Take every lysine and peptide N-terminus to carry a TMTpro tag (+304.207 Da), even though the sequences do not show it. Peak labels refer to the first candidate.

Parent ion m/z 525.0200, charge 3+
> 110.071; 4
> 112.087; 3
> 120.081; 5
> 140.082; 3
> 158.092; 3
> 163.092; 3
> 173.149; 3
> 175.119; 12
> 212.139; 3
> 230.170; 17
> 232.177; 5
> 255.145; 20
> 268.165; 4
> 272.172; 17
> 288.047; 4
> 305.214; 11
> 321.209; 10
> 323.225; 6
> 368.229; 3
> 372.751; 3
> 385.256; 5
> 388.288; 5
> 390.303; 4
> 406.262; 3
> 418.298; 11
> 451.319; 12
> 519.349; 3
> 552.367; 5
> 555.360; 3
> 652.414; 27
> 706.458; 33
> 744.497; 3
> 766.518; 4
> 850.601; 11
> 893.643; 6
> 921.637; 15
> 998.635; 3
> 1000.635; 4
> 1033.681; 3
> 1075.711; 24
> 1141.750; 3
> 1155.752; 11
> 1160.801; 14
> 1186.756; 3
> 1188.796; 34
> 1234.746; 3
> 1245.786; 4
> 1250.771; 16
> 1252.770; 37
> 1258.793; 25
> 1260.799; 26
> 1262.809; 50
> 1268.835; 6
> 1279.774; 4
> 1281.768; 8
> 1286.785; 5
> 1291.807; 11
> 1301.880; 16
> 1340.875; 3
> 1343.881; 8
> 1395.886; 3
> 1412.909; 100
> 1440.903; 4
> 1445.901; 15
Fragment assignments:
* 112.087 = immonium R-NH3
* 158.092 = y1-NH3
* 175.119 = y1
* 255.145 = y2-NH3
* 268.165 = int PGI
* 272.172 = y2
* 305.214 = intact tag
* 368.229 = y3-NH3
* 385.256 = y3
* 390.303 = a1
* 418.298 = b1
* 519.349 = prec-NH3 3+
* 555.360 = y5
* 652.414 = y6
* 850.601 = b2
* 893.643 = a3
* 921.637 = b3
* 1075.711 = b5
* 1155.752 = y8
* 1160.801 = a6
* 1188.796 = b6
* 1301.880 = b7
Candidate peptides:
#1 LKAPGIIPR 99%
Chemical formula: C61[13C]14H131N15[15N]4O16
Calculated mass: 1572.0372 Da
Intensity explained: 35%
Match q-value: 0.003
From protein: ATP synthase F(1) complex subunit alpha, mitochondrial (Atp5f1a, Q03265)
Position in protein: 174-182
Protein's organism: Mus musculus
Precursor neutral mass: 1572.038 Da

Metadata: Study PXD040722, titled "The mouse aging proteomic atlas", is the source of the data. The sample is from Mus musculus. The proteins had been digested by trypsin. Acquisition instrument: Orbitrap Fusion Lumos.